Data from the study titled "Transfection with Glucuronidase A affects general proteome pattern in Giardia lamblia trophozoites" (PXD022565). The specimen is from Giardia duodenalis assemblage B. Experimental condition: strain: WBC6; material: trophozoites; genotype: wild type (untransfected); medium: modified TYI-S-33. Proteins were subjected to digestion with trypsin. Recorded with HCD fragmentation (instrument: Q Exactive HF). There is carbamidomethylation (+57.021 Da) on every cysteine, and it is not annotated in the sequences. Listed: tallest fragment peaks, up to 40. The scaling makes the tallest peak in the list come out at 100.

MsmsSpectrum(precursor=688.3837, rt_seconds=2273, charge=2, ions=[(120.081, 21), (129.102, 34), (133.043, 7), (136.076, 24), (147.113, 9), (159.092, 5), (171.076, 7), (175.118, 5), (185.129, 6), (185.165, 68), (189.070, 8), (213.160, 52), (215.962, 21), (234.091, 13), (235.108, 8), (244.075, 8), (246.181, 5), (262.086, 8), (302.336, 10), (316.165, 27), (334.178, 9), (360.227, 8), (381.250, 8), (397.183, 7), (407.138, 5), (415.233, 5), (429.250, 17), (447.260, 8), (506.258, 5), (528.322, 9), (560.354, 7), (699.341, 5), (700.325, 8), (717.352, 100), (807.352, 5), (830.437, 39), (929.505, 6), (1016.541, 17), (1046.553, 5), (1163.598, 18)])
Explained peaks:
* 147.113 = y1 +K
* 506.258 = y5
* 717.352 = y7 +PN
* 830.437 = y8 +I
* 929.505 = y9 +V
* 1016.541 = y10 +S
* 1163.598 = y11 +F
* 213.160 = b2 +VI
* 360.227 = b3 +F
* 447.260 = b4 +S
* 129.102 = y1-H2O
* 699.341 = y7-H2O
* 700.325 = y7-NH3
* 429.250 = b4-H2O
* 528.322 = b5-H2O
* 185.165 = a2
* 235.108 = int. FS
* 316.165 = int. FSV-H2O
* 334.178 = int. FSV
* 397.183 = int. PNNA
* 120.081 = immonium F
Best hit: VIFSVIPNNASSK
Est. probability: 0.99
Lower-ranked matches: nothing close
Elemental formula: C62H102N16O19 | Theoretical neutral mass: 1374.7507 Da | Mass error: +1.5 ppm | Precursor neutral mass: 1374.753 Da | Order not shown by the fragments: V1-I2, P7-N8, N9-S12